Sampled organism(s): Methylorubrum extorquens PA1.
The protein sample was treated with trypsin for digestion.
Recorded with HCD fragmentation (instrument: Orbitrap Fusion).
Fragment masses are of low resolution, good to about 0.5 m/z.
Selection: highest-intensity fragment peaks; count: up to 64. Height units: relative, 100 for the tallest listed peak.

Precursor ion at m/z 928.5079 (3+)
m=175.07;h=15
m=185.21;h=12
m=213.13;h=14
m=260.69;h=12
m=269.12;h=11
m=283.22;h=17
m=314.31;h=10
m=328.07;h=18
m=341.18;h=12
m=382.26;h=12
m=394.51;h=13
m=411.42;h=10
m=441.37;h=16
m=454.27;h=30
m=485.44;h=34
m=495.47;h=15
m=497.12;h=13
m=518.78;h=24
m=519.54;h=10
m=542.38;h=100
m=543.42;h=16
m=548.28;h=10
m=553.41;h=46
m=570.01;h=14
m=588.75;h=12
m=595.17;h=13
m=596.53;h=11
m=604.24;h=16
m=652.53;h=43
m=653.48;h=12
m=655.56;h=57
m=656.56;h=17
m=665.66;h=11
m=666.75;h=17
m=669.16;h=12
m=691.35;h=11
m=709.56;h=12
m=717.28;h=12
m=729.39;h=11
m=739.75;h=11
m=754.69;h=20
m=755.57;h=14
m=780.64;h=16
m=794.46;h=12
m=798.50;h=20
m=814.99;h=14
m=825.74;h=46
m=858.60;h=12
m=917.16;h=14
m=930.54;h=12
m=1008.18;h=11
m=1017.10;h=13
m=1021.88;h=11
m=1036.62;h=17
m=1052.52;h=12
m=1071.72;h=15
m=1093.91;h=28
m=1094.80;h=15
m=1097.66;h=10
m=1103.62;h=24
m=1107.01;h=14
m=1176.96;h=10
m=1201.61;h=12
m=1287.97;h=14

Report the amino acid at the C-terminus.
Arginine [R].

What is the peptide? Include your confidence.
IDPGAVVGPGAEIGSGTVLGPNAVIGPNVR
How sure: 99%

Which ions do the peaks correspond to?
175.07 is y1, 454.27 is b5, 485.44 is y4, 542.38 is y5, 543.42 is y5 isotope, 553.41 is b6, 604.24 is y12++, 652.53 is b7, 653.48 is b7 isotope, 655.56 is y6, 656.56 is y6 isotope, 709.56 is b8, 754.69 is y7, 780.64 is b18-H2O++, 825.74 is y8, 1036.62 is y10, 1093.91 is y11, 1094.80 is y11 isotope, 1176.96 is b13, 1201.61 is y26++, 1287.97 is y13-H2O

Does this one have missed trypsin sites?
No missed cleavages.